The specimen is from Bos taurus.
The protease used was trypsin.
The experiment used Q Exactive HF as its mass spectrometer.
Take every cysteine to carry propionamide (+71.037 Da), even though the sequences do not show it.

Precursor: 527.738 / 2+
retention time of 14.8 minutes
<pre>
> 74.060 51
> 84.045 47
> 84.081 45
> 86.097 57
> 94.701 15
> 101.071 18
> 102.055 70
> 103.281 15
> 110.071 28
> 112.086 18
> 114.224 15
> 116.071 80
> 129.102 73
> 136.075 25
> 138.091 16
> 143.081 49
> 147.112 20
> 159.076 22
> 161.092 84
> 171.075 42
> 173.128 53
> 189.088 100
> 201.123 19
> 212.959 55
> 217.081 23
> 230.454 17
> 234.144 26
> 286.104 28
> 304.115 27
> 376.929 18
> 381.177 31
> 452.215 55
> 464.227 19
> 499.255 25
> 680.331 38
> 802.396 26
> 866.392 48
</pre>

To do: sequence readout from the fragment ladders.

The precursor has m/z 527.738 and charge 2+, which gives a neutral mass of 1053.461 Da.

y ladder as read from the C-terminus, with water plus a proton (19.018) as the base:
y1 147.112: +128.094 = K
y2 234.144: +87.032 = S
y3 381.177: +147.033 = M(+15.99)
y4 452.215: +71.038 = A
y6 680.331: +228.116 = a gap that could be D + L/I, or E + V
y? 866.392: +186.061 = a gap that could be W, or A + D, or E + G
The last y ion falls 188.08 short of MH+, which corresponds to a gap that could be G + M, or S + T

From the N-terminus, the b series, with one proton (1.007) as its origin:
b2 189.088: +188.081 = a gap that could be G + M, or S + T
b3 304.115: +115.027 = D

b 304.115 plus y 680.331 differs from the neutral mass plus two protons by 71.03 = A

The steps fix {188.081}DA{228.116}AM(ox)SK, where a mass stands for residues that they leave open.

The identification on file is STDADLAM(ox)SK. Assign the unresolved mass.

188.081 Da is ST, whose residues add up to 188.080.
228.116 Da is DL, whose residues add up to 228.111.
Peptide mass: 1053.465 Da (calculated).

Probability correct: 0.99
Fragment ions: 74.060: Imm-T, 84.081: Imm-K-NH3, 86.097: Imm-L/I, 129.102: y1-H2O, 147.112: y1, 161.092: a2, 171.075: b2-H2O, 189.088: b2, 234.144: y2, 286.104: b3-H2O, 304.115: b3, 381.177: y3, 452.215: y4, 680.331: y6, 802.396: y8-CH4SO, 866.392: y8